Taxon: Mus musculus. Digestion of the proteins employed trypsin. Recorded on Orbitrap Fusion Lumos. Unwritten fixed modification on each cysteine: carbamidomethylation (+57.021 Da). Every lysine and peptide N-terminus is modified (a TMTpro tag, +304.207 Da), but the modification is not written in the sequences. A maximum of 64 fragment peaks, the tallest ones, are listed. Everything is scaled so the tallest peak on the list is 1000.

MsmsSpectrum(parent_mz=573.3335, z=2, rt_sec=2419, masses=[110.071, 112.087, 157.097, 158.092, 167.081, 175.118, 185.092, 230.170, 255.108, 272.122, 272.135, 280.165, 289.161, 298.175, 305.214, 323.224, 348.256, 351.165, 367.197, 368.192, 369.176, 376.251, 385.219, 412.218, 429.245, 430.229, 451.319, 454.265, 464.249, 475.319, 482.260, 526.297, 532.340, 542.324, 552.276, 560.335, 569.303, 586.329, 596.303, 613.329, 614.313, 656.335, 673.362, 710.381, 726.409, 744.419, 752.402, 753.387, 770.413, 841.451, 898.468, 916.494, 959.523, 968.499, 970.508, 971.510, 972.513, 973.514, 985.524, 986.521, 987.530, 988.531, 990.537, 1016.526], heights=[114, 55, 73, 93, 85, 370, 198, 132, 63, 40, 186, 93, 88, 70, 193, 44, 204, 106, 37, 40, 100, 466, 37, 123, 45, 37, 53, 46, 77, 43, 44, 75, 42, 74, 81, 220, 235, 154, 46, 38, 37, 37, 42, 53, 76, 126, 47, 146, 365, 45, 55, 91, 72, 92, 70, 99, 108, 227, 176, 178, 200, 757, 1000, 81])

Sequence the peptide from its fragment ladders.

The 2+ precursor ion, m/z 573.3335, has neutral mass 1144.652 Da.

y series | from C-terminus | start H2O + H+ (19.018):
y1 175.118: +156.100 = R
y2 289.161: +114.043 = N
y(n) 586.329: +297.168 = residues left unassigned
y(n) 673.362: +87.033 = S
y(n) 770.413: +97.051 = P
Gap from the last y ion to MH+: 375.25 = A with the terminal +304.21

b ladder from the N-terminus, baseline proton = 1.007:
b1 376.251: +375.244 = A with the terminal +304.21
b3 560.335: +184.084 = maybe P + S; order not shown
b5 744.419: +184.084 = maybe P + S; order not shown
End of the b ladder to MH+ - H2O: 383.23 = residues left unassigned

b 744.419 plus y 289.161 differs from the neutral mass plus two protons by 113.09 = L/I

Partial sequence: APS(184.084 Da)LNR. L is written for L/I.

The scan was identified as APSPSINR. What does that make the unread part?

184.084: PS, 184.085 by calculation
Its calculated mass is 1144.653 Da, and the precursor gives 1144.652.

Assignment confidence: 0.99
Labelled peaks:
- 175.118: y1
- 289.161: y2
- 586.329: y5
- 673.362: y6
- 770.413: y7
- 376.251: b1
- 560.335: b3
- 744.419: b5
- 158.092: y1-NH3
- 272.135: y2-NH3
- 385.219: y3-NH3
- 569.303: y5-NH3
- 656.335: y6-NH3
- 752.402: y7-H2O
- 753.387: y7-NH3
- 542.324: b3-H2O
- 726.409: b5-H2O
- 348.256: a1
- 532.340: a3
- 272.122: internal SPS
- 280.165: internal PSI-H2O
- 298.175: internal PSI
- 369.176: internal PSPS
- 412.218: internal PSIN
- 482.260: internal PSPSI
- 596.303: internal PSPSIN
- 112.087: immonium R-NH3
- 305.214: whole tag